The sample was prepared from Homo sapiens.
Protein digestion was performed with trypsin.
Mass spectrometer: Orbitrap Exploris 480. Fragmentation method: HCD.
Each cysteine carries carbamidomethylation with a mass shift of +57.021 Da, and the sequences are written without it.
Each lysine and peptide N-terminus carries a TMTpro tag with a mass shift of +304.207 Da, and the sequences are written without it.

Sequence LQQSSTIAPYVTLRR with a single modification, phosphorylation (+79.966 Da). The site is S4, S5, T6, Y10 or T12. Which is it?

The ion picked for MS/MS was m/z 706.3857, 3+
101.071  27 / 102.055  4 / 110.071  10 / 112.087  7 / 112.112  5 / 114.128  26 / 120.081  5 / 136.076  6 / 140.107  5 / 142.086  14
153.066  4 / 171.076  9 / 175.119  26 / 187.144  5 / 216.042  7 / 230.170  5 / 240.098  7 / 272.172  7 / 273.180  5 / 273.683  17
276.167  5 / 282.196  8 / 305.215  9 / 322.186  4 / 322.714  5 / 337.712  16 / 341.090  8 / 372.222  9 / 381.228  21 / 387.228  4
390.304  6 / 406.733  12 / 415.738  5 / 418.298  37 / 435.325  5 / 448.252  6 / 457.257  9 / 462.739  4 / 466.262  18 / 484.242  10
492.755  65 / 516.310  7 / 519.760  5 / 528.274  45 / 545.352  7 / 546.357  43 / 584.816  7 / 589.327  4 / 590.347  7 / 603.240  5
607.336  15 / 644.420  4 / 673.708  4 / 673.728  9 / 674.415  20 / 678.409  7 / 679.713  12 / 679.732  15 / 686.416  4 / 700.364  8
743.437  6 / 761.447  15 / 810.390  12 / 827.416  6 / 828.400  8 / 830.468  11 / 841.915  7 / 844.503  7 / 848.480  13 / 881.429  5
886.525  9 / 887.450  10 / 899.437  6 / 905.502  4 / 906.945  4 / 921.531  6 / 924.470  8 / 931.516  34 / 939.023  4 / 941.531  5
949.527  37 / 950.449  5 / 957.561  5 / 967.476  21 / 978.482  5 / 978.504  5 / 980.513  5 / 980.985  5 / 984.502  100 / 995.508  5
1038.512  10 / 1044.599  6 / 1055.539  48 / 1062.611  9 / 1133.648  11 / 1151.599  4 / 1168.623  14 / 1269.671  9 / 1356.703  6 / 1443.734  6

The location is Y10: LQQSSTIAPY(+79.97)VTLRR. The modification must be on Y10, not on T12, to fit y4²⁺ at 273.180, y5²⁺ at 322.714 and y4 at 545.352. Y10, not T6, is consistent with y7²⁺ at 492.755, y7 at 984.502 and y8 at 1055.539. For y7²⁺ at 492.755, y7 at 984.502 and y8 at 1055.539, Y10 gives a match and placement on S5 gives none.

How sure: 99%
Fragment ions:
- 175.12: y1
- 545.35: y4
- 273.18: y4²⁺
- 644.42: y5
- 322.71: y5²⁺
- 887.45: y6
- 984.50: y7
- 492.76: y7²⁺
- 1055.54: y8
- 528.27: y8²⁺
- 1168.62: y9
- 584.82: y9²⁺
- 1269.67: y10
- 1356.70: y11
- 1443.73: y12
- 418.30: b1
- 546.36: b2
- 674.42: b3
- 761.45: b4
- 848.48: b5
- 949.53: b6
- 1062.61: b7
- 1133.65: b8
- 967.48: y7-NH3
- 484.24: y7-NH3²⁺
- 1038.51: y8-NH3
- 519.76: y8-NH3²⁺
- 1151.60: y9-NH3
- 841.92: y14-NH3²⁺
- 743.44: b4-H2O
- 830.47: b5-H2O
- 931.52: b6-H2O
- 1044.60: b7-H2O
- 390.30: a1
- 921.53: a6
- 673.73: prec-H3PO4³⁺
- 341.09: internal-PY(+79.97)
- 810.39: internal-PY(+79.97)VTLR
- 101.07: Q immonium
- 112.09: R-NH3 immonium
- 136.08: Y immonium
- 216.04: Y(ph) immonium
- 305.22: cleaved tag